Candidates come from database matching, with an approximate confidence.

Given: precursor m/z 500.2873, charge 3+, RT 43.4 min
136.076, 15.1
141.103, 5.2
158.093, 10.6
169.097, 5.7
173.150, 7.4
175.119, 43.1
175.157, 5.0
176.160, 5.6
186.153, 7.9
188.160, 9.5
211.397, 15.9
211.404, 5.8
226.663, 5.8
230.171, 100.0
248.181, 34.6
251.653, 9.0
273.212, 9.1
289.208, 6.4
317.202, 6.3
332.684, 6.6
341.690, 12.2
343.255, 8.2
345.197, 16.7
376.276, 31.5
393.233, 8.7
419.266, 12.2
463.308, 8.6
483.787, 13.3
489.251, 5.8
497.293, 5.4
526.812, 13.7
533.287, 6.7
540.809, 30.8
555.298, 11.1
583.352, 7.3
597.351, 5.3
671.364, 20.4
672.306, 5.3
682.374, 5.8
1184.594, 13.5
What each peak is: 175.119 y1, 533.287 y4, 317.202 b1, 419.266 b3++, 483.787 b4++, 540.809 b5++, 597.351 b6++, 158.093 y1-NH3, 289.208 a1, 136.076 immonium Y, 230.171 intact tag
Candidate peptides: {"(+229.16)-SYK(+229.16)ENIMR": 0.99}
Modified residues: a TMT 6/10/11-plex tag on the N-terminus and a TMT 6/10/11-plex tag on K3
Molecular formula: C60[13C]8H113N15[15N]2O18S
Error: +1.4 ppm
Matched intensity: 45%
Order taken from the database: Y2-K3

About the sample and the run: The sample derives from Mus musculus. The sample: material: liver. The proteins had been digested by trypsin. The mass spectrometer used for acquisition was Q Exactive HF.